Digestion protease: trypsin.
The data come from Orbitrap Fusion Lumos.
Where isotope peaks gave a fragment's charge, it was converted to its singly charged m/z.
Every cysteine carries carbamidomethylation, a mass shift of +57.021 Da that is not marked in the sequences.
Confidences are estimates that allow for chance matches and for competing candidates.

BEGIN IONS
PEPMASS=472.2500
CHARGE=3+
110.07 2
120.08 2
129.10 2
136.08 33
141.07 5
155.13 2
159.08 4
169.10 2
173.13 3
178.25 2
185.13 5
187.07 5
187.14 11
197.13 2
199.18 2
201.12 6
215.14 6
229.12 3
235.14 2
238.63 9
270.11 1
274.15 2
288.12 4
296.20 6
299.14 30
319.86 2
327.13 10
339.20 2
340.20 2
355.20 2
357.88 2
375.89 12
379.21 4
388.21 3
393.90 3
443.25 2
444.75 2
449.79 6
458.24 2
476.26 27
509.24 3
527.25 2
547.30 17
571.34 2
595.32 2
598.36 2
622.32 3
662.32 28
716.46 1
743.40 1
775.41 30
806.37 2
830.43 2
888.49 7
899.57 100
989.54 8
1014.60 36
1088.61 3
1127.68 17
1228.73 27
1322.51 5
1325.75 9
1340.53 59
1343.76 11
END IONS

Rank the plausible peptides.
1. YYVTIIDAPGHR[Label:13C(6)15N(4)] (secure, 99%)

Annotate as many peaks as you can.
110.07 is imm. H | 136.08 is imm. Y | 185.13 is y1 | 238.63 is y4^2 | 274.15 is y5^2 | 299.14 is a2 | 327.13 is b2 | 379.21 is y3 | 388.21 is y7^2 | 443.25 is internal TIID | 444.75 is y8^2 | 476.26 is y4 | 509.24 is b4-18 | 527.25 is b4 | 547.30 is y5 | 622.32 is b5-18 | 662.32 is y6 | 775.41 is y7 | 888.49 is y8 | 989.54 is y9 | 1088.61 is y10

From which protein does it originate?
Elongation factor 1-alpha 1 (EEF1A1, P68104), residues 85 to 96 (other genes whose proteins hold it: 1).